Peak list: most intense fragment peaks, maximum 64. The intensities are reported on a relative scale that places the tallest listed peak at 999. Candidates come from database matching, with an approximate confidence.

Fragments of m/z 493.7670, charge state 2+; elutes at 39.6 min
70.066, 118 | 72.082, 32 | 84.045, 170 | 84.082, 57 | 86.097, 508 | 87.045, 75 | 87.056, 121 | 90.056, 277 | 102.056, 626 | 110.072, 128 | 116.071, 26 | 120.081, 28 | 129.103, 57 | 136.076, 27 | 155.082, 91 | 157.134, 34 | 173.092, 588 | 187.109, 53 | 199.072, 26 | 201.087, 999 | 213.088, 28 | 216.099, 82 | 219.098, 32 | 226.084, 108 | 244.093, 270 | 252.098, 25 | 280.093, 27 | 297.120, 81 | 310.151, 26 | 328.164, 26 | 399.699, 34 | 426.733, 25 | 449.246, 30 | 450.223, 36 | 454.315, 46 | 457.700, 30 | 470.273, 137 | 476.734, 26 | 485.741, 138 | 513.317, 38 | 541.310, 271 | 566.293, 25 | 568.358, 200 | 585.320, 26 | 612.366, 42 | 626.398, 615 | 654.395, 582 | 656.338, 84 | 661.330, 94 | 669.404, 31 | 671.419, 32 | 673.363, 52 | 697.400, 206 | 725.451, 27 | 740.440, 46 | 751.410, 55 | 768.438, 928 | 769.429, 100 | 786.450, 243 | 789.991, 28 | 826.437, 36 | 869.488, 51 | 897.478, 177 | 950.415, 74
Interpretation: AEIRAINEA (secure, 99%)
Modified residues: none | Chemical formula: C41H71N13O15 | Calculated mass: 985.5193 Da | Share of listed intensity explained: 78% | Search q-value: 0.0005 | From protein: Annexin A6 (ANXA6, P08133) | Protein positions: 468-476 | Species: Homo sapiens | Measured neutral mass: 985.519 Da | Order not fixed by the main ion series: A1-E2
Peak labels:
m/z 84.045: imm E-H2O
m/z 86.097: imm L/I
m/z 87.056: imm N
m/z 90.056: y1
m/z 102.056: imm E
m/z 173.092: a2
m/z 201.087: b2
m/z 216.099: internal NE-CO
m/z 219.098: y2
m/z 226.084: internal NE-H2O
m/z 244.093: internal NE
m/z 449.246: b8++
m/z 454.315: internal IRAI
m/z 470.273: b4
m/z 513.317: a5
m/z 541.310: b5
m/z 626.398: a6
m/z 654.395: b6
m/z 656.338: y6-NH3
m/z 673.363: y6
m/z 740.440: a7
m/z 751.410: b7-NH3
m/z 768.438: b7
m/z 769.429: y7-NH3
m/z 786.450: y7
m/z 869.488: a8
m/z 897.478: b8

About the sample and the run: Origin (species): Homo sapiens. The sample: material: ovarian tumor tissue; clinical group: high-grade serous ovarian carcinoma; extract: MHC class I immunoprecipitated peptides (W6/32). Note that the peptides were measured with no protease digestion. The instrument was Q Exactive HF.